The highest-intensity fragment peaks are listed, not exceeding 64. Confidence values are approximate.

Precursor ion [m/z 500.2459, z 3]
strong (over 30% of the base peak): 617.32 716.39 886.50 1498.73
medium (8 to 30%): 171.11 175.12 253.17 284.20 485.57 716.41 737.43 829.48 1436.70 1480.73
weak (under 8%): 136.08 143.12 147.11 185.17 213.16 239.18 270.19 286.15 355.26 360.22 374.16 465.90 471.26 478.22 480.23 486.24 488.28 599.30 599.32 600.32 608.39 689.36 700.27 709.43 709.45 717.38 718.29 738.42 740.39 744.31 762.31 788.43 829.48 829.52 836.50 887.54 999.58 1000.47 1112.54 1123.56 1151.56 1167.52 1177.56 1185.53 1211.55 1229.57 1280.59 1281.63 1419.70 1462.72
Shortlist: {"LRPVAAEVYGTER + a calcium ion in place of two protons (+37.947 Da) (site open)": 0.40}
Observed mass: 1497.716 Da
Fragment assignments: 136.08 is imm. Y; 175.12 is y1; 253.17 is b2-NH3; 608.39 is b6; 737.43 is b7; 744.31 is y6-H2O; 762.31 is y6; 836.50 is b8; 999.58 is b9; 1211.55 is y11-H2O; 1229.57 is y11

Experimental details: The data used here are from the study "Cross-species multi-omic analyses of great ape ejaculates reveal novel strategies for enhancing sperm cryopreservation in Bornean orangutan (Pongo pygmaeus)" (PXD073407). Species in the dataset: Pan troglodytes and Pongo pygmaeus. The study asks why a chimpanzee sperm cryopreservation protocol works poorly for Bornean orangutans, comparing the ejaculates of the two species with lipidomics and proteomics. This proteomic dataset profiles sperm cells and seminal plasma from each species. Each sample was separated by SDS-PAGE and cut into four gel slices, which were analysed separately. Sample conditions: material: seminal plasma. Protease for the digest: trypsin. The mass spectrometer used for acquisition was Orbitrap Fusion.